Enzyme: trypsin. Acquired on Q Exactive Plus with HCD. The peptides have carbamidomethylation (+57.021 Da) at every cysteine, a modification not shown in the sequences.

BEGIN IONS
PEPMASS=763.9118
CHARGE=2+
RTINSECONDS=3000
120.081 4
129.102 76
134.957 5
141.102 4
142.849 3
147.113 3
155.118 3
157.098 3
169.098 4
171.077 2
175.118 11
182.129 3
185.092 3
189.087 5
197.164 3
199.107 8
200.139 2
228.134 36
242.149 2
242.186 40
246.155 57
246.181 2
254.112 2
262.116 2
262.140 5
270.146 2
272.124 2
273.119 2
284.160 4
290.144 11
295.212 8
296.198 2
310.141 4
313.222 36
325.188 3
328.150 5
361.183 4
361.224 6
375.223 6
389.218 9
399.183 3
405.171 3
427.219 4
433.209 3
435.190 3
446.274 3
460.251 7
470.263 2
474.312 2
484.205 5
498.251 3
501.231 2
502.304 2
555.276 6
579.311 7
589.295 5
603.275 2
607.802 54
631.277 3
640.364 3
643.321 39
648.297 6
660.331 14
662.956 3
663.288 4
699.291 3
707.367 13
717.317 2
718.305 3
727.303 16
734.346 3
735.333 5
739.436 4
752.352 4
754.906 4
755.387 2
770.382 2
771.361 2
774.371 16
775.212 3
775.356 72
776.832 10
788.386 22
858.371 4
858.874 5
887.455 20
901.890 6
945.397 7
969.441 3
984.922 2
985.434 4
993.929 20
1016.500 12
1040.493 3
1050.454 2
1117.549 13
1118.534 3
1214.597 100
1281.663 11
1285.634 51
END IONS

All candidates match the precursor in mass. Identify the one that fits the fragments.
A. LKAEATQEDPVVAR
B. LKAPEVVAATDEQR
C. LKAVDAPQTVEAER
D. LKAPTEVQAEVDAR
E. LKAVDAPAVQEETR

D
Compare the matched b and y ions: 10 for A, 10 for B, 8 for C, 20 for D and 8 for E.

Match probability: 0.99
Labelled peaks: int(AP-28) = 141.102, int(AP) = 169.098, y1 = 175.118, int(PT) = 199.107, int(KA) = 200.139, int(VQ) = 228.134, b2 = 242.186, y2 = 246.155, int(APT) = 270.146, b3-18 = 295.212, b3-17 = 296.198, int(PTE-18) = 310.141, b3 = 313.222, int(PTE) = 328.150, y3 = 361.183, int(APTE) = 399.183, int(PTEV) = 427.219, y4 = 460.251, int(PTEVQ) = 555.276, y5 = 589.295, y11(2+) = 607.802, b6 = 640.364, y12(2+) = 643.321, y6 = 660.331, y13(2+) = 707.367, b7 = 739.436, precursor-18(2+) = 754.906, y7-18 = 770.382, y7-17 = 771.361, y7 = 788.386, y8 = 887.455, y9 = 1016.500, y10 = 1117.549, y11 = 1214.597, b12 = 1281.663, y12 = 1285.634